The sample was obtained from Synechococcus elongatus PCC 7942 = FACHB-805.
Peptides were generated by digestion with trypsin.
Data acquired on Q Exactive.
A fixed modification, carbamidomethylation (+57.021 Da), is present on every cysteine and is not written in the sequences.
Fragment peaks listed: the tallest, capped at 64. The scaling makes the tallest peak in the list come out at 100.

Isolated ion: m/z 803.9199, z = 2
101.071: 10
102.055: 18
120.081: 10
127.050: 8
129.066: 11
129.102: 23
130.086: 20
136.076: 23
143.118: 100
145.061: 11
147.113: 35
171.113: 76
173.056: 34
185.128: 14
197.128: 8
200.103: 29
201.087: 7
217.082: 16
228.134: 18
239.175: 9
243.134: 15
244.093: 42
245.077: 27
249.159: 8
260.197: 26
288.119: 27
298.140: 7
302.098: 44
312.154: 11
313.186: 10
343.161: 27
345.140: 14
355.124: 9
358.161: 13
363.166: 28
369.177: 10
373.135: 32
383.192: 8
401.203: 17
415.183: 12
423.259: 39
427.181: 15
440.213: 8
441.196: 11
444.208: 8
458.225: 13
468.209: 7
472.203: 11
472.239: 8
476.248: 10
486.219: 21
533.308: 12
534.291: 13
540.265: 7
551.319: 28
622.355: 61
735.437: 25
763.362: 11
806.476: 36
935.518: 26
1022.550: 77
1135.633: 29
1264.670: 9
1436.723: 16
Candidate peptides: {"VAGDELSEAIAQYLK": "almost certain, 99%"}
Modified residues: none | Monoisotopic mass: 1605.8250 Da | Precursor error: +0.2 ppm | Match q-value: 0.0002 | From protein: Cell shape-determining protein MreB (mreB, Q31RI7) | Taxon: Synechococcus elongatus
Identified fragments:
101.071: 10 imm Q
102.055: 18 imm E
120.081: 10 ?
127.050: 8 ?
129.066: 11 internal-AG
129.102: 23 y1-H2O
130.086: 20 y1-NH3
136.076: 23 imm Y
143.118: 100 a2
145.061: 11 internal-GD-CO
147.113: 35 y1
171.113: 76 b2
173.056: 34 internal-GD
185.128: 14 internal-AI
197.128: 8 ?
200.103: 29 internal-AQ
201.087: 7 internal-EA
217.082: 16 internal-SE
228.134: 18 b3
239.175: 9 ?
243.134: 15 internal-EL
244.093: 42 internal-AGD
245.077: 27 internal-DE
249.159: 8 ?
260.197: 26 y2
288.119: 27 internal-SEA
298.140: 7 ?
302.098: 44 internal-GDE
312.154: 11 ?
313.186: 10 internal-IAQ
343.161: 27 b4
345.140: 14 ?
355.124: 9 ?
358.161: 13 internal-DEL
363.166: 28 internal-AQY
369.177: 10 ?
373.135: 32 internal-AGDE
383.192: 8 ?
401.203: 17 internal-LSEA
415.183: 12 internal-GDEL
423.259: 39 y3
427.181: 15 ?
440.213: 8 ?
441.196: 11 ?
444.208: 8 a5
458.225: 13 ?
468.209: 7 ?
472.203: 11 b5
472.239: 8 ?
476.248: 10 internal-IAQY
486.219: 21 ?
533.308: 12 y4-H2O
534.291: 13 y4-NH3
540.265: 7 ?
551.319: 28 y4
622.355: 61 y5
735.437: 25 y6
763.362: 11 ?
806.476: 36 y7
935.518: 26 y8
1022.550: 77 y9
1135.633: 29 y10
1264.670: 9 y11
1436.723: 16 y13